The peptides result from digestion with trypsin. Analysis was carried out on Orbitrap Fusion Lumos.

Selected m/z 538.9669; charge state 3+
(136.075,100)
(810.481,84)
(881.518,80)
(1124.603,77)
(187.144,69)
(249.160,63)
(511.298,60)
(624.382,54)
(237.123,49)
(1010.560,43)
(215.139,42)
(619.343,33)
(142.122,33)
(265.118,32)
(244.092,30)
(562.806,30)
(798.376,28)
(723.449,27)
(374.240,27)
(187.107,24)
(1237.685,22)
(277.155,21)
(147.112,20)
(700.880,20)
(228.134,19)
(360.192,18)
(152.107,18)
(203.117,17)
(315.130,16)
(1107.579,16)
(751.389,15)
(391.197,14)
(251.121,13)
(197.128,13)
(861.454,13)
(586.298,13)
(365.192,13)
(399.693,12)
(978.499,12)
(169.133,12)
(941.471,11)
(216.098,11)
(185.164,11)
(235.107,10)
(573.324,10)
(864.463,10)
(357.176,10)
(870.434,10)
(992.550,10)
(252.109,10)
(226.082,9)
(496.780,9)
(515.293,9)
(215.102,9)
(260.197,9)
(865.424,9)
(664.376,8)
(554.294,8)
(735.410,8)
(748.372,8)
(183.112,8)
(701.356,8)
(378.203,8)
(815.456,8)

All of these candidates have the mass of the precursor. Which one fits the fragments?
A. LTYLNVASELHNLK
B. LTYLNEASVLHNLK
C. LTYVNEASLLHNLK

B.

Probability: 0.99
Assigned peaks: 147.112 -> y1, 260.197 -> y2, 374.240 -> y3, 511.298 -> y4, 624.382 -> y5, 723.449 -> y6, 810.481 -> y7, 881.518 -> y8, 1010.560 -> y9, 1124.603 -> y10, 562.806 -> y10²⁺, 1237.685 -> y11, 619.343 -> y11²⁺, 700.880 -> y12²⁺, 215.139 -> b2, 378.203 -> b3, 992.550 -> y9-H2O, 496.780 -> y9-H2O²⁺, 1107.579 -> y10-NH3, 554.294 -> y10-NH3²⁺, 197.128 -> b2-H2O, 360.192 -> b3-H2O, 187.144 -> a2, 187.107 -> internal SV, 216.098 -> internal NE-CO, 226.082 -> internal NE-H2O, 228.134 -> internal LN, 237.123 -> internal TY-CO, 244.092 -> internal NE, 249.160 -> internal YL-CO, 252.109 -> internal HN, 265.118 -> internal TY, 277.155 -> internal YL, 315.130 -> internal NEA, 357.176 -> internal LNE, 365.192 -> internal LHN, 391.197 -> internal YLN, 136.075 -> imm. Y